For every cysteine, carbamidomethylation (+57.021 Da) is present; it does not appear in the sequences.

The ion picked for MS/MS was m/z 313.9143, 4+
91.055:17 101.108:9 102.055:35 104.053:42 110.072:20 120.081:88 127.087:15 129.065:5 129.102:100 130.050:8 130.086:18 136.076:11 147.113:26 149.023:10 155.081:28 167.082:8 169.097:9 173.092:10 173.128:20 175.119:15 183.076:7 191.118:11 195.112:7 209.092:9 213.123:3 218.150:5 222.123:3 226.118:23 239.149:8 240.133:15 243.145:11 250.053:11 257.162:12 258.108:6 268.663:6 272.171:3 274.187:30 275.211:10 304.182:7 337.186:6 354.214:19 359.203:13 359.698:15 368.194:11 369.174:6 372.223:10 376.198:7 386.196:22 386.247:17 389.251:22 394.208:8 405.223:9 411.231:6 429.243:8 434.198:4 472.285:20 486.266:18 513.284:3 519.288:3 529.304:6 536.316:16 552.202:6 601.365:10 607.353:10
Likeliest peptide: KQEMEAFNKK [very high, 99%]
Modifications: none
Theoretical neutral mass: 1251.6282 Da
Mass error: -0.1 ppm
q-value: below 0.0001
Protein match: Spectrin beta chain (Sptbn2, Q68FG2)
Species: Mus musculus
Neutral mass: 1251.628 Da
Order taken from the database: K1-Q2, M4-E5
Fragment annotation:
91.055 17 ?
101.108 9 a1
102.055 35 immonium E
104.053 42 immonium M
110.072 20 ?
120.081 88 b2-18^2
127.087 15 ?
129.065 5 ?
129.102 100 y1-18
130.050 8 ?
130.086 18 y1-17
136.076 11 ?
147.113 26 y1
149.023 10 ?
155.081 28 ?
167.082 8 ?
169.097 9 ?
173.092 10 ?
173.128 20 ?
175.119 15 ?
183.076 7 ?
191.118 11 ?
195.112 7 ?
209.092 9 ?
213.123 3 ?
218.150 5 ?
222.123 3 ?
226.118 23 ?
239.149 8 b2-18
240.133 15 b2-17
243.145 11 ?
250.053 11 ?
257.162 12 b2
258.108 6 ?
268.663 6 y4^2
272.171 3 ?
274.187 30 ?
275.211 10 y2
304.182 7 y5^2
337.186 6 ?
354.214 19 ?
359.203 13 ?
359.698 15 y6-18^2
368.194 11 b3-18
369.174 6 b3-17
372.223 10 y3-17
376.198 7 ?
386.196 22 b3
386.247 17 ?
389.251 22 y3
394.208 8 ?
405.223 9 ?
411.231 6 ?
429.243 8 ?
434.198 4 ?
472.285 20 ?
486.266 18 ?
513.284 3 ?
519.288 3 y4-17
529.304 6 ?
536.316 16 y4
552.202 6 ?
601.365 10 ?
607.353 10 y5

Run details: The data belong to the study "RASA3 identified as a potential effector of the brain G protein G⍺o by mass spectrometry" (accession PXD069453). Taxon: Mus musculus. Sample details: material: whole brain lysate immunoprecipitate; treatment: anti-Gαo IP, GTPγS; dose: 100 µM nucleotide; extract: gel plug in-gel tryptic digest. Enzyme used for proteolysis: trypsin. Recorded on Q Exactive Plus.